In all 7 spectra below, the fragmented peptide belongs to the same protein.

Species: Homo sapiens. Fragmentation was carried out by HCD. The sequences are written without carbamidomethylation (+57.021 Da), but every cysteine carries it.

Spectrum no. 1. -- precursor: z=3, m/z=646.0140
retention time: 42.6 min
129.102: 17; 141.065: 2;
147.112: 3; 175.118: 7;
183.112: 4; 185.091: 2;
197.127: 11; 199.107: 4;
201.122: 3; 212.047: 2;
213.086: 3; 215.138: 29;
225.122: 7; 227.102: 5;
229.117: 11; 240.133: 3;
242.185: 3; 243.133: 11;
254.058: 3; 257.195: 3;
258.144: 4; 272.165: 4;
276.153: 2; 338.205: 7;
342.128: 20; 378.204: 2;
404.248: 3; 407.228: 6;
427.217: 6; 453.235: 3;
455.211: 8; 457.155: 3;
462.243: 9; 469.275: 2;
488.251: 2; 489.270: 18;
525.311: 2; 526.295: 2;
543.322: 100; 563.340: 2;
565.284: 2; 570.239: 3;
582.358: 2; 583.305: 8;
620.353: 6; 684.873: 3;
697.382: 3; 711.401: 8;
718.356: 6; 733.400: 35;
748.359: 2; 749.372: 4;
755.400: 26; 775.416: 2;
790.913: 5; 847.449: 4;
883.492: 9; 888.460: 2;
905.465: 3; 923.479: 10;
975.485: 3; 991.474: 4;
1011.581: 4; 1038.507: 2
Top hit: ELLDPEDLKKPDPASLR - 99%
Ion assignments:
129.102: 17 unassigned; 141.065: 2 unassigned;
147.112: 3 unassigned; 175.118: 7 y1;
183.112: 4 internal SL-H2O; 185.091: 2 internal DP-CO;
197.127: 11 unassigned; 199.107: 4 internal PE-CO;
201.122: 3 internal SL; 212.047: 2 unassigned;
213.086: 3 internal DP; 215.138: 29 a2;
225.122: 7 b2-H2O; 227.102: 5 internal PE;
229.117: 11 internal LD; 240.133: 3 unassigned;
242.185: 3 internal LK; 243.133: 11 b2;
254.058: 3 unassigned; 257.195: 3 internal KK;
258.144: 4 unassigned; 272.165: 4 y5^2;
276.153: 2 unassigned; 338.205: 7 b3-H2O;
342.128: 20 internal DPE; 378.204: 2 y7^2;
404.248: 3 unassigned; 407.228: 6 unassigned;
427.217: 6 unassigned; 453.235: 3 b4-H2O;
455.211: 8 internal LDPE; 457.155: 3 internal DPED;
462.243: 9 unassigned; 469.275: 2 internal KKPD;
488.251: 2 unassigned; 489.270: 18 unassigned;
525.311: 2 y5-H2O; 526.295: 2 y5-NH3;
543.322: 100 y5; 563.340: 2 unassigned;
565.284: 2 unassigned; 570.239: 3 unassigned;
582.358: 2 unassigned; 583.305: 8 internal PEDLK;
620.353: 6 y11^2; 684.873: 3 y12^2;
697.382: 3 unassigned; 711.401: 8 internal PEDLKK;
718.356: 6 unassigned; 733.400: 35 y13^2;
748.359: 2 unassigned; 749.372: 4 unassigned;
755.400: 26 y7; 775.416: 2 unassigned;
790.913: 5 y14^2; 847.449: 4 y15^2;
883.492: 9 y8; 888.460: 2 unassigned;
905.465: 3 unassigned; 923.479: 10 unassigned;
975.485: 3 unassigned; 991.474: 4 unassigned;
1011.581: 4 y9; 1038.507: 2 unassigned

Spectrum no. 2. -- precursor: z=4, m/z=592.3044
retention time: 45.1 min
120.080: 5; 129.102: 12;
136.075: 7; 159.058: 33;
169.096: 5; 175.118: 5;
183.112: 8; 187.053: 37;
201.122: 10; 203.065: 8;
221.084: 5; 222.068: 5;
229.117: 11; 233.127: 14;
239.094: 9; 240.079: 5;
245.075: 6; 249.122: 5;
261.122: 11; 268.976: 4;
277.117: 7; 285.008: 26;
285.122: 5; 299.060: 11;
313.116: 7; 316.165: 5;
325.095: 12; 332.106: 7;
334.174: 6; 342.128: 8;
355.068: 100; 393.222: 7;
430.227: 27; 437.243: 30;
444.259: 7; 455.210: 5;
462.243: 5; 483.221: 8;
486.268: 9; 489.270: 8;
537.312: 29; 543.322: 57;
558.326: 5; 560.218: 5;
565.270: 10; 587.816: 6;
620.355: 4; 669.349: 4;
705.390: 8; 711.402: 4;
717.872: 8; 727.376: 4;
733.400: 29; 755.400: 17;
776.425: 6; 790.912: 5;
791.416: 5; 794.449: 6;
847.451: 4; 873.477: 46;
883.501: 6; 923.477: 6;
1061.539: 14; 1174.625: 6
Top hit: IDSDELLDPEDLKKPDPASLR - 99%
Ion assignments:
120.080: 5 unassigned; 129.102: 12 unassigned;
136.075: 7 unassigned; 159.058: 33 unassigned;
169.096: 5 unassigned; 175.118: 5 y1;
183.112: 8 unassigned; 187.053: 37 unassigned;
201.122: 10 a2; 203.065: 8 unassigned;
221.084: 5 unassigned; 222.068: 5 unassigned;
229.117: 11 b2; 233.127: 14 unassigned;
239.094: 9 unassigned; 240.079: 5 unassigned;
245.075: 6 unassigned; 249.122: 5 unassigned;
261.122: 11 unassigned; 268.976: 4 unassigned;
277.117: 7 unassigned; 285.008: 26 unassigned;
285.122: 5 unassigned; 299.060: 11 unassigned;
313.116: 7 unassigned; 316.165: 5 unassigned;
325.095: 12 unassigned; 332.106: 7 internal SDE;
334.174: 6 unassigned; 342.128: 8 internal DPE;
355.068: 100 unassigned; 393.222: 7 unassigned;
430.227: 27 unassigned; 437.243: 30 unassigned;
444.259: 7 unassigned; 455.210: 5 internal LDPE;
462.243: 5 unassigned; 483.221: 8 unassigned;
486.268: 9 unassigned; 489.270: 8 y13^3;
537.312: 29 unassigned; 543.322: 57 y5;
558.326: 5 unassigned; 560.218: 5 b5;
565.270: 10 unassigned; 587.816: 6 unassigned;
620.355: 4 y11^2; 669.349: 4 unassigned;
705.390: 8 unassigned; 711.402: 4 internal PEDLKK;
717.872: 8 unassigned; 727.376: 4 unassigned;
733.400: 29 y13^2; 755.400: 17 y7;
776.425: 6 unassigned; 790.912: 5 y14^2;
791.416: 5 y14^2 isotope; 794.449: 6 unassigned;
847.451: 4 y15^2; 873.477: 46 unassigned;
883.501: 6 y8; 923.477: 6 unassigned;
1061.539: 14 unassigned; 1174.625: 6 unassigned

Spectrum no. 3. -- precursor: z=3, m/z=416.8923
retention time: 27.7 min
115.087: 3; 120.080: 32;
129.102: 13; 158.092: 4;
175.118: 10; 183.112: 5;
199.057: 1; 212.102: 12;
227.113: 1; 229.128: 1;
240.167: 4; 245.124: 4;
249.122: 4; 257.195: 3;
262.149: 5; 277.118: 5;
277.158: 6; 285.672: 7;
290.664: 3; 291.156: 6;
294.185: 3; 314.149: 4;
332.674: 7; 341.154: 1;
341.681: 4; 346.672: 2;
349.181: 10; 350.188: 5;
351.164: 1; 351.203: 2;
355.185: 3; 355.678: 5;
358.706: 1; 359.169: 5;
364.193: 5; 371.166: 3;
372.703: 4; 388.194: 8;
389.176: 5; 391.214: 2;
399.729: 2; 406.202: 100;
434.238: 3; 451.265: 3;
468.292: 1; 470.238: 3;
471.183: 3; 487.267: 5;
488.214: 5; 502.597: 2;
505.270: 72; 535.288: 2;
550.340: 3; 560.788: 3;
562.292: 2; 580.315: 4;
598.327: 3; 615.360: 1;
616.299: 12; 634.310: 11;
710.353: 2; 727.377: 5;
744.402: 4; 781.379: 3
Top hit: KKPNFEVGSSR - 99%
Ion assignments:
115.087: 3 unassigned; 120.080: 32 imm. F;
129.102: 13 b2^2; 158.092: 4 y1-NH3;
175.118: 10 y1; 183.112: 5 unassigned;
199.057: 1 unassigned; 212.102: 12 internal PN;
227.113: 1 unassigned; 229.128: 1 unassigned;
240.167: 4 b2-NH3; 245.124: 4 y2-NH3;
249.122: 4 internal FE-CO; 257.195: 3 b2;
262.149: 5 y2; 277.118: 5 internal FE;
277.158: 6 unassigned; 285.672: 7 unassigned;
290.664: 3 unassigned; 291.156: 6 unassigned;
294.185: 3 unassigned; 314.149: 4 unassigned;
332.674: 7 unassigned; 341.154: 1 unassigned;
341.681: 4 unassigned; 346.672: 2 unassigned;
349.181: 10 y3; 350.188: 5 unassigned;
351.164: 1 unassigned; 351.203: 2 unassigned;
355.185: 3 unassigned; 355.678: 5 unassigned;
358.706: 1 unassigned; 359.169: 5 internal PNF;
364.193: 5 b6-NH3^2; 371.166: 3 unassigned;
372.703: 4 b6^2; 388.194: 8 y4-H2O;
389.176: 5 y4-NH3; 391.214: 2 unassigned;
399.729: 2 unassigned; 406.202: 100 y4;
434.238: 3 unassigned; 451.265: 3 b4-NH3;
468.292: 1 b4; 470.238: 3 unassigned;
471.183: 3 unassigned; 487.267: 5 internal KPNF;
488.214: 5 internal PNFE; 502.597: 2 unassigned;
505.270: 72 y5; 535.288: 2 unassigned;
550.340: 3 unassigned; 560.788: 3 y10^2;
562.292: 2 unassigned; 580.315: 4 unassigned;
598.327: 3 b5-NH3; 615.360: 1 b5;
616.299: 12 y6-H2O; 634.310: 11 y6;
710.353: 2 unassigned; 727.377: 5 b6-NH3;
744.402: 4 b6; 781.379: 3 y7

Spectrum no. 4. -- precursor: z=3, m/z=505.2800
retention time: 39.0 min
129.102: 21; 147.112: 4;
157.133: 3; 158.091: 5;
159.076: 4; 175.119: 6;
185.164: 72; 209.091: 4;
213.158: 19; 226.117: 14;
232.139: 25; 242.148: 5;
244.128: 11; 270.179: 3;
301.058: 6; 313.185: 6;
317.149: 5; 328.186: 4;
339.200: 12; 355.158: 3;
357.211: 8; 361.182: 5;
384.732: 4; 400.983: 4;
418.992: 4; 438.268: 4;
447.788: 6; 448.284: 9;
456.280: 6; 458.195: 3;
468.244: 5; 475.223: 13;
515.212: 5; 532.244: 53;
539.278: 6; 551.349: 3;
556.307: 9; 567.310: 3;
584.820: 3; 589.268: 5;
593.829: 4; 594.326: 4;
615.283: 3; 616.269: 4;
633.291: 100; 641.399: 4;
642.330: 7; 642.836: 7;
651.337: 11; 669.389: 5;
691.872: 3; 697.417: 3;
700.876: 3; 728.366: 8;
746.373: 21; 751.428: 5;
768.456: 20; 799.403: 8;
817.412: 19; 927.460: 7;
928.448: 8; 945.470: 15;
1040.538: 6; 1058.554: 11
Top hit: LVDKLQALTGNEGR - 99%
Ion assignments:
129.102: 21 unassigned; 147.112: 4 unassigned;
157.133: 3 unassigned; 158.091: 5 y1-NH3;
159.076: 4 internal TG; 175.119: 6 y1;
185.164: 72 a2; 209.091: 4 unassigned;
213.158: 19 b2; 226.117: 14 unassigned;
232.139: 25 y2; 242.148: 5 internal LQ;
244.128: 11 internal DK; 270.179: 3 unassigned;
301.058: 6 unassigned; 313.185: 6 internal LQA;
317.149: 5 y6^2; 328.186: 4 b3;
339.200: 12 unassigned; 355.158: 3 unassigned;
357.211: 8 internal DKL; 361.182: 5 y3;
384.732: 4 b7^2; 400.983: 4 unassigned;
418.992: 4 unassigned; 438.268: 4 b4-H2O;
447.788: 6 unassigned; 448.284: 9 unassigned;
456.280: 6 b4; 458.195: 3 y4-NH3;
468.244: 5 unassigned; 475.223: 13 y4;
515.212: 5 y5-NH3; 532.244: 53 y5;
539.278: 6 unassigned; 551.349: 3 b5-H2O;
556.307: 9 unassigned; 567.310: 3 unassigned;
584.820: 3 y11-H2O^2; 589.268: 5 unassigned;
593.829: 4 y11^2; 594.326: 4 y11^2 isotope;
615.283: 3 y6-H2O; 616.269: 4 y6-NH3;
633.291: 100 y6; 641.399: 4 unassigned;
642.330: 7 y12-H2O^2; 642.836: 7 y12-NH3^2;
651.337: 11 y12^2; 669.389: 5 unassigned;
691.872: 3 y13-H2O^2; 697.417: 3 b6;
700.876: 3 y13^2; 728.366: 8 y7-H2O;
746.373: 21 y7; 751.428: 5 b7-NH3;
768.456: 20 b7; 799.403: 8 y8-H2O;
817.412: 19 y8; 927.460: 7 y9-H2O;
928.448: 8 y9-NH3; 945.470: 15 y9;
1040.538: 6 y10-H2O; 1058.554: 11 y10

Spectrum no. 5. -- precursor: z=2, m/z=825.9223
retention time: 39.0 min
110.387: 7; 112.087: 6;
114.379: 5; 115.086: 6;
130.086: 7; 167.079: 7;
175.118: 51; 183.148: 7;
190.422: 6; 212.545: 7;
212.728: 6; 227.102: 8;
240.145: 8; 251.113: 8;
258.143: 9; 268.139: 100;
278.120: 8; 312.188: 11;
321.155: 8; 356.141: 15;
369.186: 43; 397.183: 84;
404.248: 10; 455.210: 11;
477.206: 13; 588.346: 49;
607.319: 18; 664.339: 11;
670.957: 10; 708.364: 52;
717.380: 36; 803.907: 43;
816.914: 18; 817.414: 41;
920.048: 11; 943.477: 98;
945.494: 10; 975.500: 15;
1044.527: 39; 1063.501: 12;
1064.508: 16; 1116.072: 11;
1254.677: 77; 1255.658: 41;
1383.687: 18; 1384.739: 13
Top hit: [-17.0265]-QREPLTPEEVQSVR - 99%
Ion assignments:
110.387: 7 unassigned; 112.087: 6 imm. R-NH3;
114.379: 5 unassigned; 115.086: 6 unassigned;
130.086: 7 unassigned; 167.079: 7 unassigned;
175.118: 51 y1; 183.148: 7 unassigned;
190.422: 6 unassigned; 212.545: 7 unassigned;
212.728: 6 unassigned; 227.102: 8 internal EP;
240.145: 8 a2; 251.113: 8 b2-NH3;
258.143: 9 unassigned; 268.139: 100 b2;
278.120: 8 unassigned; 312.188: 11 internal PLT;
321.155: 8 unassigned; 356.141: 15 internal PEE;
369.186: 43 a3; 397.183: 84 b3;
404.248: 10 unassigned; 455.210: 11 internal PEEV;
477.206: 13 b4-NH3; 588.346: 49 y5;
607.319: 18 b5; 664.339: 11 unassigned;
670.957: 10 unassigned; 708.364: 52 b6;
717.380: 36 y6; 803.907: 43 unassigned;
816.914: 18 precursor-H2O^2; 817.414: 41 precursor-NH3^2;
920.048: 11 unassigned; 943.477: 98 y8;
945.494: 10 unassigned; 975.500: 15 unassigned;
1044.527: 39 y9; 1063.501: 12 b9;
1064.508: 16 unassigned; 1116.072: 11 unassigned;
1254.677: 77 y11; 1255.658: 41 unassigned;
1383.687: 18 y12; 1384.739: 13 unassigned

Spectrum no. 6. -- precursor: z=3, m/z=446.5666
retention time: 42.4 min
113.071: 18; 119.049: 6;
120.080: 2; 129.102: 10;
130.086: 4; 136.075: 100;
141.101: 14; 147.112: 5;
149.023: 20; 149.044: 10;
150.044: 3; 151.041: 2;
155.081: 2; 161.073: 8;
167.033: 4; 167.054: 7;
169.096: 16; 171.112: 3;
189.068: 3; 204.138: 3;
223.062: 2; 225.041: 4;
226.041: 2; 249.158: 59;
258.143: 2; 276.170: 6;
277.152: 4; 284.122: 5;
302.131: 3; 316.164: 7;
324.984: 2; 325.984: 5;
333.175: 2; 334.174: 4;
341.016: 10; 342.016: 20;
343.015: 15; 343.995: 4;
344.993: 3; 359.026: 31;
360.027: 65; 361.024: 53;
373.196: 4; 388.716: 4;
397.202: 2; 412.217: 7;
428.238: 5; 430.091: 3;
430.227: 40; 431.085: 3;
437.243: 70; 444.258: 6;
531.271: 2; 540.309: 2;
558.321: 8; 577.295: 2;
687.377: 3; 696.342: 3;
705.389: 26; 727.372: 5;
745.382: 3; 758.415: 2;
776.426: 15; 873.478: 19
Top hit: YLGMPAFKPGEK - 99%
Ion assignments:
113.071: 18 unassigned; 119.049: 6 unassigned;
120.080: 2 imm. F; 129.102: 10 y1-H2O;
130.086: 4 y1-NH3; 136.075: 100 imm. Y;
141.101: 14 internal PA-CO; 147.112: 5 y1;
149.023: 20 unassigned; 149.044: 10 unassigned;
150.044: 3 unassigned; 151.041: 2 unassigned;
155.081: 2 internal PG; 161.073: 8 internal GM-CO;
167.033: 4 unassigned; 167.054: 7 unassigned;
169.096: 16 internal PA; 171.112: 3 internal LG;
189.068: 3 internal GM; 204.138: 3 unassigned;
223.062: 2 unassigned; 225.041: 4 unassigned;
226.041: 2 unassigned; 249.158: 59 a2;
258.143: 2 y2-H2O; 276.170: 6 internal FK;
277.152: 4 b2; 284.122: 5 internal PGE;
302.131: 3 unassigned; 316.164: 7 b3-H2O;
324.984: 2 unassigned; 325.984: 5 unassigned;
333.175: 2 y3; 334.174: 4 b3;
341.016: 10 unassigned; 342.016: 20 unassigned;
343.015: 15 unassigned; 343.995: 4 unassigned;
344.993: 3 unassigned; 359.026: 31 unassigned;
360.027: 65 unassigned; 361.024: 53 unassigned;
373.196: 4 unassigned; 388.716: 4 y7^2;
397.202: 2 unassigned; 412.217: 7 y4-H2O;
428.238: 5 y8-H2O^2; 430.091: 3 unassigned;
430.227: 40 y4; 431.085: 3 unassigned;
437.243: 70 y8^2; 444.258: 6 internal PAFK;
531.271: 2 y10^2; 540.309: 2 y5-H2O;
558.321: 8 y5; 577.295: 2 unassigned;
687.377: 3 y6-H2O; 696.342: 3 unassigned;
705.389: 26 y6; 727.372: 5 unassigned;
745.382: 3 unassigned; 758.415: 2 y7-H2O;
776.426: 15 y7; 873.478: 19 y8

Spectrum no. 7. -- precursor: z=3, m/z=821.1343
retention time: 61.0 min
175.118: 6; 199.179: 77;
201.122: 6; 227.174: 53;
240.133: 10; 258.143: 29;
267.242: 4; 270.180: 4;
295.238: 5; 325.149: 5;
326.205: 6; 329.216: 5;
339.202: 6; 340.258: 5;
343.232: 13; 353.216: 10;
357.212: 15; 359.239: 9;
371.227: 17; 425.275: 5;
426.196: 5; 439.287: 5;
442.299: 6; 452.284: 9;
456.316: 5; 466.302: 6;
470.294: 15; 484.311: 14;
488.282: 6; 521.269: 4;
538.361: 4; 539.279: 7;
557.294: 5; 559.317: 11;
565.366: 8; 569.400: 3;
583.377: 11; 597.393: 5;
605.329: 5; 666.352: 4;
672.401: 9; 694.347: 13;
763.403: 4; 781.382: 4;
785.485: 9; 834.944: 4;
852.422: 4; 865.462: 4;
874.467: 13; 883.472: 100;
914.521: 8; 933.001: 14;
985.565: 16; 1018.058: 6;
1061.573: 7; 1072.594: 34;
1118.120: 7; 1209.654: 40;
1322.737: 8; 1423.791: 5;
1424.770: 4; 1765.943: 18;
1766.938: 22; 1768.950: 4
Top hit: IILSGLVPGSTTLHSAEILAEIAR - 99%
Ion assignments:
175.118: 6 y1; 199.179: 77 a2;
201.122: 6 internal LS; 227.174: 53 b2;
240.133: 10 internal LSG-H2O; 258.143: 29 internal LSG;
267.242: 4 unassigned; 270.180: 4 internal GLV;
295.238: 5 unassigned; 325.149: 5 unassigned;
326.205: 6 unassigned; 329.216: 5 unassigned;
339.202: 6 unassigned; 340.258: 5 b3;
343.232: 13 unassigned; 353.216: 10 unassigned;
357.212: 15 internal SGLV; 359.239: 9 y3;
371.227: 17 internal ILSG; 425.275: 5 unassigned;
426.196: 5 unassigned; 439.287: 5 unassigned;
442.299: 6 unassigned; 452.284: 9 unassigned;
456.316: 5 a5; 466.302: 6 b5-H2O;
470.294: 15 unassigned; 484.311: 14 b5;
488.282: 6 y4; 521.269: 4 unassigned;
538.361: 4 unassigned; 539.279: 7 unassigned;
557.294: 5 internal PGSTTL; 559.317: 11 y5;
565.366: 8 unassigned; 569.400: 3 a6;
583.377: 11 unassigned; 597.393: 5 b6;
605.329: 5 y11^2; 666.352: 4 unassigned;
672.401: 9 y6; 694.347: 13 unassigned;
763.403: 4 unassigned; 781.382: 4 unassigned;
785.485: 9 y7; 834.944: 4 y16^2;
852.422: 4 unassigned; 865.462: 4 unassigned;
874.467: 13 y17-H2O^2; 883.472: 100 y17^2;
914.521: 8 y8; 933.001: 14 y18^2;
985.565: 16 y9; 1018.058: 6 y20^2;
1061.573: 7 y21^2; 1072.594: 34 y10;
1118.120: 7 y22^2; 1209.654: 40 y11;
1322.737: 8 y12; 1423.791: 5 y13;
1424.770: 4 unassigned; 1765.943: 18 y17;
1766.938: 22 y17 isotope; 1768.950: 4 unassigned

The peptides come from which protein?
Anamorsin (CIAPIN1, Q6FI81).

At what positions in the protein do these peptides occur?
LVDKLQALTGNEGR (28-41), IILSGLVPGSTTLHSAEILAEIAR (62-85), QREPLTPEEVQSVR (131-144), KKPNFEVGSSR (162-172), IDSDELLDPEDLKKPDPASLR (213-233), ELLDPEDLKKPDPASLR (217-233), YLGMPAFKPGEK (290-301).

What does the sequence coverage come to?
Coverage = 96/312 residues = 31%.